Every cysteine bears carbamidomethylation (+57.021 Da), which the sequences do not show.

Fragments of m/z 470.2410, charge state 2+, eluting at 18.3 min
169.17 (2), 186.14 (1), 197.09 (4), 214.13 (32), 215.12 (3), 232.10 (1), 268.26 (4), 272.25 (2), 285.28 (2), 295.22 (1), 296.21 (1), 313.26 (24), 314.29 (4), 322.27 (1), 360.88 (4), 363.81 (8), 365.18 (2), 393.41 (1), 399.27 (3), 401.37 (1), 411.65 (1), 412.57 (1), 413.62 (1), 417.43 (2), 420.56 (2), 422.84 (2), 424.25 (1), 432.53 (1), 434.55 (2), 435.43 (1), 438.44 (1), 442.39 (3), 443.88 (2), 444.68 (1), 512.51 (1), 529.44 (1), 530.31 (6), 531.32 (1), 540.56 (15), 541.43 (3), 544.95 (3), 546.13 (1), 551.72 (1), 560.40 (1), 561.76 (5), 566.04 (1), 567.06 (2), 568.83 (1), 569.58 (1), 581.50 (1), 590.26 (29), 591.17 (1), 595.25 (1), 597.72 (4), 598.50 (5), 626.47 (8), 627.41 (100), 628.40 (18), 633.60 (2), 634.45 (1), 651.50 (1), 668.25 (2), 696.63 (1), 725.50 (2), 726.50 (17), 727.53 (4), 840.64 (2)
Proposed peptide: VNVPEESR[Label:13C(6)15N(4)] - 99%
Modifications: a heavy SILAC label on R8; Elemental formula: C32[13C]6H64N8[15N]4O15; Precursor error: -2.4 ppm; Explained intensity: 59%; Protein: Gamma-adducin (Add3, Q9QYB5); Position in protein: 449-456; Neutral mass: 938.467 Da
Labelled peaks: 627.41: y5, 214.13: b2, 313.26: b3, 628.40: y5 isotope, 726.50: y6, 363.81: y6++, 530.31: y4, 727.53: y6 isotope, 197.09: b2-NH3, 272.25: y2, 285.28: a3, 531.32: y4 isotope

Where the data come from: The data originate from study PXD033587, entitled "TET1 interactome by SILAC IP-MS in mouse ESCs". Material from Mus musculus was analysed. Sample conditions: material: embryonic stem cells; silac mix: empty vector IP (light) vs Tet1 FLAG IP (heavy). Digest: trypsin. Fragmentation was carried out by CID, with LTQ Orbitrap Velos as the instrument. Fragment masses are of low resolution, good to about 0.5 m/z.